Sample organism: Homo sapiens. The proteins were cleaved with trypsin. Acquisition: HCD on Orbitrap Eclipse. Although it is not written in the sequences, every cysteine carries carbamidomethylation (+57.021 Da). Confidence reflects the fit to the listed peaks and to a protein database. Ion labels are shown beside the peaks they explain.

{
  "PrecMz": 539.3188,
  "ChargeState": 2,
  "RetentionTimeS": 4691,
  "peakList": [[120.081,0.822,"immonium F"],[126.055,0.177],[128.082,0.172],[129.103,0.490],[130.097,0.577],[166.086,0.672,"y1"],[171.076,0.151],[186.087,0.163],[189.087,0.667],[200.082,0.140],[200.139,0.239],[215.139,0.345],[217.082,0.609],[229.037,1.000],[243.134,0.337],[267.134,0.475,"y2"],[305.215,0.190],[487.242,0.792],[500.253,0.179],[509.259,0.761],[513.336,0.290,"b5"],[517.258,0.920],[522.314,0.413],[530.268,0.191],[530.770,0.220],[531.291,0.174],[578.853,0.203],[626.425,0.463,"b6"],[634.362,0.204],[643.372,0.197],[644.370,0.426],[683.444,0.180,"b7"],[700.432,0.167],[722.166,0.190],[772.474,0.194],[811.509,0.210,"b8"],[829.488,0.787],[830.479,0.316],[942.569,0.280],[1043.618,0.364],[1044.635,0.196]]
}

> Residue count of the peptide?
Length: 10 residues.

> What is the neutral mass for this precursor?
Multiplying (m/z − 1.00728) by 2 gives a neutral mass of 1076.623 Da.

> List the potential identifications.
KSLALLGQTF [secure]

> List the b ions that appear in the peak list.
b5, b6, b7 and b8.

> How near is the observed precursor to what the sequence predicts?
That is an error of 0.0 ppm, since the calculated m/z is 539.3188.

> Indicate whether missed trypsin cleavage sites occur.
1, namely after K1.

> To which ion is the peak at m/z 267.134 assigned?
The peak at m/z 267.134 is the ion y2, which here means the last 2 residues (TF), charge 1+.